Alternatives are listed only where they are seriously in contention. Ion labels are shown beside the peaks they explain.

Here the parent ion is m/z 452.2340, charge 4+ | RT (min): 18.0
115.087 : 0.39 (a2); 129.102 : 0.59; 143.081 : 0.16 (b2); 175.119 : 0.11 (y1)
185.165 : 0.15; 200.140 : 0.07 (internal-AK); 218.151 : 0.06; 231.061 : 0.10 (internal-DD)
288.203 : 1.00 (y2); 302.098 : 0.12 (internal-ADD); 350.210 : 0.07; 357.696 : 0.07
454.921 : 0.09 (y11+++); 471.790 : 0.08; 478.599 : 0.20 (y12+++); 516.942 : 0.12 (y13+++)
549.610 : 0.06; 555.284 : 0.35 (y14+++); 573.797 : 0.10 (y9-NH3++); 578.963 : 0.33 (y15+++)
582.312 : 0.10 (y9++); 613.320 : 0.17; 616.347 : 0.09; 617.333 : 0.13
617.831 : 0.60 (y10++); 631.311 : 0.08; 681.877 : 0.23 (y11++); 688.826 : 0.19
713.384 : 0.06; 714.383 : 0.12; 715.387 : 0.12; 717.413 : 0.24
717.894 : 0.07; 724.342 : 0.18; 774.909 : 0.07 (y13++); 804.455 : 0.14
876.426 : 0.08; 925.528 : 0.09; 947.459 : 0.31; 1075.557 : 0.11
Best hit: AADDAKAENVRVYDLR
Reliability: 99%
Next best: -
Molecular formula: C76H124N24O27
Mass error: +0.1 ppm
Bonds covered: 9 of 15
Source protein: Ribosomal silencing factor RsfS (rsfS, B2UMY0)
Protein positions: 16-31
Taxon: Akkermansia muciniphila

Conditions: This sample is of Akkermansia muciniphila ATCC BAA-835 origin. Recorded for this sample: strain: MucT (ATCC BAA-835); material: cells; medium: basal medium; treatment: vehicle control; time: 12 h. Protease used: trypsin. Run on Orbitrap Exploris 480, fragmented with HCD.